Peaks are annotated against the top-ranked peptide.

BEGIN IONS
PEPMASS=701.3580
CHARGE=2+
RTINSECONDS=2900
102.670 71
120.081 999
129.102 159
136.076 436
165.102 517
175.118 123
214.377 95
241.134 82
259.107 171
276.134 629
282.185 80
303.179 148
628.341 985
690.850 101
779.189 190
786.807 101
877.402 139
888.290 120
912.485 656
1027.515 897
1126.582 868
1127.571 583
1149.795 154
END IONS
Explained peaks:
y(1): 175.12
y(2): 303.18
y(5): 628.34
y(8): 912.49
y(9): 1027.52
y(10): 1126.58
b(2): 276.13
b(2)-NH3: 259.11
imm(F): 120.08
Assignment: FQVDGNLPVEQR (very strong)
Mods: none
Molecular formula: C61H96N18O20
Mass error: -2.4 ppm
Backbone bonds with an ion: 6 of 11
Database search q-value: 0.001
From protein: Mitochondrial carrier protein (GSPATT00030193001, A0BLZ2)
Organism: Paramecium tetraurelia
Observed mass: 1400.701 Da
Residues whose order the peaks leave open: F1-Q2, G5-L7, P8-E10

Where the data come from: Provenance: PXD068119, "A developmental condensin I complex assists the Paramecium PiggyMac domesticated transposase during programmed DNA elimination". Species: Paramecium tetraurelia. Digestion protease: trypsin. The instrument was timsTOF Pro 2.